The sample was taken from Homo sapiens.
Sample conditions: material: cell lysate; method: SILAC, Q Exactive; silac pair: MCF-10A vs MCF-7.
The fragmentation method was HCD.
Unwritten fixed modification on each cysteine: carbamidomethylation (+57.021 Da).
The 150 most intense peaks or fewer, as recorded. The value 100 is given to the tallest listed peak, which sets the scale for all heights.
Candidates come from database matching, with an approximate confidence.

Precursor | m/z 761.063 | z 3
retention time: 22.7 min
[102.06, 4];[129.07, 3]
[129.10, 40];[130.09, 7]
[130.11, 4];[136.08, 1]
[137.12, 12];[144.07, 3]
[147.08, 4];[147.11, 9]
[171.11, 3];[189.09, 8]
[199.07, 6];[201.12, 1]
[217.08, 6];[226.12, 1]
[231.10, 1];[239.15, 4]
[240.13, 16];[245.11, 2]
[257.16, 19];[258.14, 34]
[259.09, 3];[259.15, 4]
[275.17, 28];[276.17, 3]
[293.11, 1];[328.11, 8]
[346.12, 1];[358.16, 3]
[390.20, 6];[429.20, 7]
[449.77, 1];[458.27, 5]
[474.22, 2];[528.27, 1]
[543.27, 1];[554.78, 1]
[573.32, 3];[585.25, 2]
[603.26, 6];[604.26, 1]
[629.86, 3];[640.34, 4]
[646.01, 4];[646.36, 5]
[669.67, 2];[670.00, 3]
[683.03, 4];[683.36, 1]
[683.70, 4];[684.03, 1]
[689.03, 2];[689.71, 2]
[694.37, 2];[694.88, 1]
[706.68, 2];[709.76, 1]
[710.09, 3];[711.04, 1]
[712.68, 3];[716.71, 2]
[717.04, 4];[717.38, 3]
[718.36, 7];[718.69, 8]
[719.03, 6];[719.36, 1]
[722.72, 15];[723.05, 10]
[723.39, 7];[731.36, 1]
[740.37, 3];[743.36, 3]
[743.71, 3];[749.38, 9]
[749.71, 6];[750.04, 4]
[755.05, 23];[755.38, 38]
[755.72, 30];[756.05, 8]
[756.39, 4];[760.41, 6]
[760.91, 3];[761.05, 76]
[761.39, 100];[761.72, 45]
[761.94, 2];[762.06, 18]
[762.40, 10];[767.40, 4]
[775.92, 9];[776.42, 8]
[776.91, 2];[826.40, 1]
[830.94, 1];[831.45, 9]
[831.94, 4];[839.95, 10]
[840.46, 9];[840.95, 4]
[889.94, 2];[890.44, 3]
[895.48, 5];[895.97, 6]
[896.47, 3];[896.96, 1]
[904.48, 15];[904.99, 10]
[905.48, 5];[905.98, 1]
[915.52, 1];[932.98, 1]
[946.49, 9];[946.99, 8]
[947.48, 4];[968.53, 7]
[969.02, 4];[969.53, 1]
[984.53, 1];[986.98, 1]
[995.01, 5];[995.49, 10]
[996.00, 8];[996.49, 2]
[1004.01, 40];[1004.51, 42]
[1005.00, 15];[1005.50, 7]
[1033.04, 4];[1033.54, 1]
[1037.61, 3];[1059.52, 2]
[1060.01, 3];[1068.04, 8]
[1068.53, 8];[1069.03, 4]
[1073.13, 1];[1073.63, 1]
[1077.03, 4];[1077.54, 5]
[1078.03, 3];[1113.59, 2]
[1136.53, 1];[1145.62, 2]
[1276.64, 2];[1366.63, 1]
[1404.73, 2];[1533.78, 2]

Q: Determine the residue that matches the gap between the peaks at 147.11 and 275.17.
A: Here the gap is 128.06, a match for glutamine (Q) with its residue mass of 128.06.

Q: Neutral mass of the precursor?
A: 2280.167 Da, from (m/z − 1.00728) × 3.

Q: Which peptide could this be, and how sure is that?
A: DTEKEKYEITEQRKIDQK
ID confidence: 99%
Alternative assignments: none close

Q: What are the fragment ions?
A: 102.06 -> imm. E, 129.10 -> y1-H2O, 130.09 -> y1-NH3, 130.11 -> y1-H2O 13C, 136.08 -> imm. Y, 147.11 -> y1, 189.09 -> a2, 199.07 -> b2-H2O, 217.08 -> b2, 231.10 -> int(TE), 257.16 -> y2-H2O, 258.14 -> y2-NH3, 259.15 -> y2-NH3 13C, 275.17 -> y2, 276.17 -> y2 13C, 293.11 -> int(YE), 328.11 -> b3-H2O, 346.12 -> b3, 390.20 -> y3, 449.77 -> y7-NH3(2+), 458.27 -> y7(2+), 474.22 -> b4, 573.32 -> y9(2+), 585.25 -> b5-H2O, 603.26 -> b5, 629.86 -> y10(2+), 689.03 -> y16(3+), 694.37 -> y11(2+), 694.88 -> y11(2+) 13C, 722.72 -> y17(3+), 723.05 -> y17(3+) 13C, 731.36 -> b6, 755.05 -> precursor-H2O(3+), 755.38 -> precursor-NH3(3+), 755.72 -> precursor-NH3(3+) 13C, 756.05 -> precursor-NH3(3+) 13C2, 756.39 -> precursor-NH3(3+) 13C3, 767.40 -> y12-NH3(2+), 775.92 -> y12(2+), 776.42 -> y12(2+) 13C, 830.94 -> y13-H2O(2+), 831.45 -> y13-NH3(2+), 839.95 -> y13(2+), 840.46 -> y13(2+) 13C, 840.95 -> y13(2+) 13C2, 889.94 -> b14(2+), 890.44 -> b14(2+) 13C, 895.48 -> y14-H2O(2+), 895.97 -> y14-NH3(2+), 896.47 -> y14-NH3(2+) 13C, 904.48 -> y14(2+), 904.99 -> y14(2+) 13C, 905.48 -> y14(2+) 13C2, 905.98 -> y14(2+) 13C3, 946.49 -> b15(2+), 946.99 -> b15(2+) 13C, 968.53 -> y15(2+), 995.01 -> b16-H2O(2+), 995.49 -> b16-NH3(2+), 996.00 -> b16-NH3(2+) 13C, 1004.01 -> b16(2+), 1004.51 -> b16(2+) 13C, 1005.00 -> b16(2+) 13C2, 1005.50 -> b16(2+) 13C3, 1033.04 -> y16(2+), 1033.54 -> y16(2+) 13C, 1059.52 -> b17-NH3(2+), 1068.04 -> b17(2+), 1068.53 -> b17(2+) 13C, 1069.03 -> b17(2+) 13C2, 1145.62 -> y9, 1366.63 -> b11, 1533.78 -> y12-NH3